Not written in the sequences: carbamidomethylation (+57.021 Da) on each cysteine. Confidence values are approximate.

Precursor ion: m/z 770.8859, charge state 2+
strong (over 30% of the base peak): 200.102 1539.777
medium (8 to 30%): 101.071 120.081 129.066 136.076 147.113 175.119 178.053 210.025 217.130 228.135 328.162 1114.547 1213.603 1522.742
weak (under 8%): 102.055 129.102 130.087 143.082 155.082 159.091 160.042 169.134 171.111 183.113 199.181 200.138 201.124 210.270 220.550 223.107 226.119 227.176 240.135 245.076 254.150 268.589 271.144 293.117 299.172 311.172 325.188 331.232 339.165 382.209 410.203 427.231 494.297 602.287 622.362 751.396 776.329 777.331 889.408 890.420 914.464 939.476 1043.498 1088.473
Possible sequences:
1) GAAQVAEYEQYAIK [99%]
Formula: C69H105N17O23; Monoisotopic mass: 1539.7569 Da; Precursor mass error: +0.2 ppm; Matched intensity: 39%; Backbone bonds with an ion: 11 of 13; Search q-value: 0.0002; Neutral mass: 1539.757 Da
Identified fragments: a2 = 101.07; imm(E) = 102.06; b2 = 129.07; y1-H2O = 129.10; y1-NH3 = 130.09; imm(Y) = 136.08; y1 = 147.11; b3 = 200.10; int AQV = 299.17; b4 = 328.16; y3 = 331.23; b5-NH3 = 410.20; b5 = 427.23; y4 = 494.30; y5 = 622.36; y6 = 751.40; y7 = 914.46; y8 = 1043.50; y9 = 1114.55; y10 = 1213.60

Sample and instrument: Protein cleavage by trypsin. Spectra from Orbitrap Fusion. Multiply charged fragments may be listed at their singly charged m/z, since the data were charge-deconvoluted.